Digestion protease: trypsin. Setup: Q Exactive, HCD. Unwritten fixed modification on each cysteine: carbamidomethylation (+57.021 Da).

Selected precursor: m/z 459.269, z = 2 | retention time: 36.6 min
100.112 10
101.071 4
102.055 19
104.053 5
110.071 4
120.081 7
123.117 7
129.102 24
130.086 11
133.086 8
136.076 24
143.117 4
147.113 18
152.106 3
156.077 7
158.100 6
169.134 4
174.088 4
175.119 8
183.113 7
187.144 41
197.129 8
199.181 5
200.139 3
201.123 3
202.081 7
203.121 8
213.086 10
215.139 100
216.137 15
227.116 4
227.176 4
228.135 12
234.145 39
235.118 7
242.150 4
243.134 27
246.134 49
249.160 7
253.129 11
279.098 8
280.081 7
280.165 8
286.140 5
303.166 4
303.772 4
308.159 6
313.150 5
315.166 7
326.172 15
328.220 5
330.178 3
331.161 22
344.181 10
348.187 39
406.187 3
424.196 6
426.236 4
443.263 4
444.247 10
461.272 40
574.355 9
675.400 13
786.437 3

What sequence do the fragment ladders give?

Taking the precursor at m/z 459.269 with its charge of 2+, we get a neutral mass of 916.523 Da.

With water plus a proton (19.018) as the starting point, the y ladder from the C-terminus reads:
y1 147.113: +128.095 = K
y2 234.145: +87.032 = S
y3 348.187: +114.042 = N
y4 461.272: +113.085 = L/I
y5 574.355: +113.083 = L/I
y6 675.400: +101.045 = T
Last y -> MH+ (whole peptide): 242.13 = perhaps E + L/I, or K + N (order unknown)

b ladder from the N-terminus, baseline proton = 1.007:
b2 243.134: +242.127 = perhaps E + L/I, or K + N (order unknown)
b3 344.181: +101.047 = T

These singly charged ions give only part of the sequence: [gap 242.127]TLLNSK. Leu and Ile weigh the same, so both are written L.

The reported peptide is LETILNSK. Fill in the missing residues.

Gap 242.127 -> LE (242.127)
Whole peptide: calculated 916.523 Da, measured 916.523.

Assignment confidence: confident
Fragment assignments: 147.113 is y1 | 234.145 is y2 | 348.187 is y3 | 461.272 is y4 | 574.355 is y5 | 675.400 is y6 | 243.134 is b2 | 344.181 is b3 | 129.102 is y1-H2O | 130.086 is y1-NH3 | 216.137 is y2-H2O | 330.178 is y3-H2O | 331.161 is y3-NH3 | 443.263 is y4-H2O | 444.247 is y4-NH3 | 786.437 is y7-H2O | 326.172 is b3-H2O | 215.139 is a2 | 174.088 is internal NS-CO | 199.181 is internal IL-CO | 200.139 is internal LN-CO | 202.081 is internal NS | 227.176 is internal IL | 228.135 is internal LN | 315.166 is internal LNS | 328.220 is internal TIL | 102.055 is imm. E